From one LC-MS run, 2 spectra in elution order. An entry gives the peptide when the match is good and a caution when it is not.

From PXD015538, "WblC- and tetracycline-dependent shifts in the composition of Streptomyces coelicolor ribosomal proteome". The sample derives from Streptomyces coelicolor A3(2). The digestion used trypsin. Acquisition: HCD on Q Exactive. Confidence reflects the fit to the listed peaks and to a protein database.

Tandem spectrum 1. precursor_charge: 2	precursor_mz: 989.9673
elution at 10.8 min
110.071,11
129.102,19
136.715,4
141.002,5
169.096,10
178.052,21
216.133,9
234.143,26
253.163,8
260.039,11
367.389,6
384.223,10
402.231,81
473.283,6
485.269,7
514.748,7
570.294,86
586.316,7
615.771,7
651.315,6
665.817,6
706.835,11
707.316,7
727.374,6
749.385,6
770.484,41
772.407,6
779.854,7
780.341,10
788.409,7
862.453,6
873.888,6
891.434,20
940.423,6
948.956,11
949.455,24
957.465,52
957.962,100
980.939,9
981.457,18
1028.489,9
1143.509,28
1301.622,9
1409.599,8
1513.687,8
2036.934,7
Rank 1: LRNAN[Deamidated]SAYHDSVTM[Oxidation]PASK
How sure: medium
Also possible: LRN[Deamidated]ANSAYHDSVTM[Oxidation]PASK, very low
Too few site-determining ions to place the modification firmly.
Fragment ions (best match): 234.143 = y2; 402.231 = y4; 749.385 = y7; 1409.599 = y13; 570.294 = b5; 891.434 = b8; 1028.489 = b9; 514.748 = b9++; 1143.509 = b10; 615.771 = b11++; 129.102 = y1-H2O; 216.133 = y2-H2O; 384.223 = y4-H2O; 485.269 = y5-CH4SO; 586.316 = y6-CH4SO; 253.163 = b2-NH3; 706.835 = b13-H2O++; 707.316 = b13-NH3++; 1513.687 = b14-CH4SO; 780.341 = b14-H2O++; 957.962 = p-CH4SO++; 980.939 = p-H2O++; 981.457 = p-NH3++; 169.096 = int(PA); 110.071 = imm. H

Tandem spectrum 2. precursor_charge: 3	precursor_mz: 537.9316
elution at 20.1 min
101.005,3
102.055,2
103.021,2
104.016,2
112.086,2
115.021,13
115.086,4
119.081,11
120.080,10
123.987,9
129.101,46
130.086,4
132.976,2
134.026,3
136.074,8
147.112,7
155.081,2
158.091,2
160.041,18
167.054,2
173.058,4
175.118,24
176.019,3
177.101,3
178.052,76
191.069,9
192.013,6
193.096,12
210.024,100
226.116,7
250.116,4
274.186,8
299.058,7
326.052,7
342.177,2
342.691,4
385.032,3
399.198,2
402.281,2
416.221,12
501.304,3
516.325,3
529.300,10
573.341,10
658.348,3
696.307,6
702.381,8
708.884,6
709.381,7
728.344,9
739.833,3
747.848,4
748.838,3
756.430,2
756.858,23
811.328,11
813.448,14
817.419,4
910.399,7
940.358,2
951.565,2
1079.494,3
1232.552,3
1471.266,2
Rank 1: [Carbamidomethyl]-VGYRFDDEGNKVR
How sure: low
Also possible: VGYRFD[Carbamidomethyl]DEGNKVR, very low; VGYRFDD[Carbamidomethyl]EGNKVR, very low
Too few site-determining ions to place the modification firmly.
Fragment ions (best match): 175.118 = y1; 274.186 = y2; 402.281 = y3; 516.325 = y4; 573.341 = y5; 702.381 = y6; 817.419 = y7; 1079.494 = y9; 728.344 = y12++; 910.399 = b7; 158.091 = y1-NH3; 342.691 = y6-H2O++; 129.101 = a1; 102.055 = imm. E; 112.086 = imm. R-NH3; 120.080 = imm. F; 136.074 = imm. Y